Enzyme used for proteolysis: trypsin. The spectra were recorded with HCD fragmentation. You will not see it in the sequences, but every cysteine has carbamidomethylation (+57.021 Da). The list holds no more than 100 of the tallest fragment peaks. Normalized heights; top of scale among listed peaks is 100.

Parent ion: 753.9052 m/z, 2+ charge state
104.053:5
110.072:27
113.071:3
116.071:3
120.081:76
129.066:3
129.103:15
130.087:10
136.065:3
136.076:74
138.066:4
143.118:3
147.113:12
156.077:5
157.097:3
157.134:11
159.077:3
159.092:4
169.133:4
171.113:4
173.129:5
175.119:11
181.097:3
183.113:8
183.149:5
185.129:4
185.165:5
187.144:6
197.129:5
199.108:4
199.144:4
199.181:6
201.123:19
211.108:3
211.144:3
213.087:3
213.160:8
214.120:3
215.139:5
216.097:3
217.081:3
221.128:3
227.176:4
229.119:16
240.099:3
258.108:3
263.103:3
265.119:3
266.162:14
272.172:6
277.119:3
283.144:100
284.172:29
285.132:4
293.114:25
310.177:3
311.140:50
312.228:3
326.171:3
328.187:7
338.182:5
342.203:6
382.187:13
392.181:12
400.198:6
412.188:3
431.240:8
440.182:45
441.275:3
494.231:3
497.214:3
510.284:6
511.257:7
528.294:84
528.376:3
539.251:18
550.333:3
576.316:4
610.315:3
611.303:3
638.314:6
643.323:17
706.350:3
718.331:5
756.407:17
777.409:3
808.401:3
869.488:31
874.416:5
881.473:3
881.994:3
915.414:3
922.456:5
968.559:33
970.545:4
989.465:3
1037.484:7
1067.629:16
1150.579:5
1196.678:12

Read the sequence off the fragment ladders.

The uncharged mass of the precursor at m/z 753.9052 (2+) is 1505.796 Da.

Starting from water plus a proton (19.018), the y series reads from the C-terminus:
y1 147.113: +128.095 = K
y2 284.172: +137.059 = H
y3 431.240: +147.068 = F
y4 528.294: +97.054 = P
y5 643.323: +115.029 = D
y6 756.407: +113.084 = L/I
y7 869.488: +113.081 = L/I
y8 968.559: +99.071 = V
y9 1067.629: +99.070 = V
y10 1196.678: +129.049 = E
Last y -> MH+ (whole peptide): 310.13 = a mass that would fit F + Y

b-ion ladder, read starting at the N-terminus, from a single proton (1.007):
b2 311.140: +310.133 = a mass that would fit F + Y
b3 440.182: +129.042 = E
b4 539.251: +99.069 = V
b5 638.314: +99.063 = V

That gives [310.133 Da]EVVLLDPFHK; these steps do not settle the rest. Mass does not tell L from I, so L stands for either.

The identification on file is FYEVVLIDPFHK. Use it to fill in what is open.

310.133: FY, 310.132 by calculation
Calculated mass 1505.792 Da; observed 1505.796 Da.

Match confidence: 99%
Marked peaks: 283.144: a2, 528.294: y4, 120.081: immonium F, 136.076: immonium Y, 311.140: b2, 440.182: b3, 968.559: y8, 869.488: y7, 284.172: y2, 110.072: immonium H, 293.114: int(YE), 201.123: int(EV-CO), 539.251: b4, 643.323: y5, 756.407: y6, 1067.629: y9, 229.119: int(EV), 129.103: y1-H2O, 266.162: y2-H2O, 382.187: int(PFH), 392.181: int(YEV), 147.113: y1, 1196.678: y10, 130.087: y1-NH3, 213.160: int(VL), 431.240: y3, 328.187: int(EVV), 511.257: a4, 638.314: b5, 510.284: y4-H2O, 199.181: int(LI-CO), 342.203: int(LID), 185.165: int(VL-CO), 227.176: int(LI), 199.144: int(VV), 497.214: int(DPFH), 412.188: a3, 265.119: int(YE-CO), 213.087: int(DP), 312.228: int(VVL), 310.177: int(EVV-H2O), 441.275: int(EVVL), 326.171: int(IDP), 211.108: int(EV-H2O)